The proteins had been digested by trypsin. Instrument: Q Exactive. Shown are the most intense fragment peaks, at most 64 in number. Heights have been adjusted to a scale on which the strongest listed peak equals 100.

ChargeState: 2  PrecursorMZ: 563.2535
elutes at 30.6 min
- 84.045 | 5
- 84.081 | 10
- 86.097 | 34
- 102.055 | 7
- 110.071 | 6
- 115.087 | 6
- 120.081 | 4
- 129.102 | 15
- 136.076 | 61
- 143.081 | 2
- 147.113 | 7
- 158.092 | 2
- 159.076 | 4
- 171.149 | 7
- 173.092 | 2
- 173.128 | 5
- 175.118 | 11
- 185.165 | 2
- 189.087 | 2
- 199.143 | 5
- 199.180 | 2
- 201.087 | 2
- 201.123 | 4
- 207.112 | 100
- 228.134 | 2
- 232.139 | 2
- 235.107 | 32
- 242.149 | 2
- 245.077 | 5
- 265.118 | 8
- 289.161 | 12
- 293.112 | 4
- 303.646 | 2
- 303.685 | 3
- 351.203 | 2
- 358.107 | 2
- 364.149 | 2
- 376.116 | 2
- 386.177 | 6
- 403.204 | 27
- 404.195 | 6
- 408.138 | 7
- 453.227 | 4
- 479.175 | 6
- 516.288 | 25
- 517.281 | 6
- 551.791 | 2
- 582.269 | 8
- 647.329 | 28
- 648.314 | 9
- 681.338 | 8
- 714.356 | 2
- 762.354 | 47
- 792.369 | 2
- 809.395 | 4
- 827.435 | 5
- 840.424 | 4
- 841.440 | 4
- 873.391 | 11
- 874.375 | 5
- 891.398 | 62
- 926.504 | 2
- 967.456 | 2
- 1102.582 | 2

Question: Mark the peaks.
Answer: y1 at 175.118, y2 at 232.139, y3 at 289.161, y4 at 403.204, y5 at 516.288, y6 at 647.329, y7 at 762.354, y8 at 891.398, b2 at 235.107, b3 at 364.149, b4 at 479.175, y1-NH3 at 158.092, y4-NH3 at 386.177, y8-H2O at 873.391, y8-NH3 at 874.375, a2 at 207.112, int. IN at 228.134, int. ED at 245.077, int. YE-CO at 265.118, int. YE at 293.112, int. EDM-H2O at 358.107, int. EDM at 376.116, int. YED at 408.138, immonium E-H2O at 84.045, immonium L/I at 86.097, immonium E at 102.055, immonium Y at 136.076

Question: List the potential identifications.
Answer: AYEDMINGGR, probability 99%

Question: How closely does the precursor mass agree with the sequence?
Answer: The error is +0.3 ppm relative to the theoretical m/z of 563.2533.

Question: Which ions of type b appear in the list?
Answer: b2, b3 and b4.

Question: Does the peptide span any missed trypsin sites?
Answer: None present.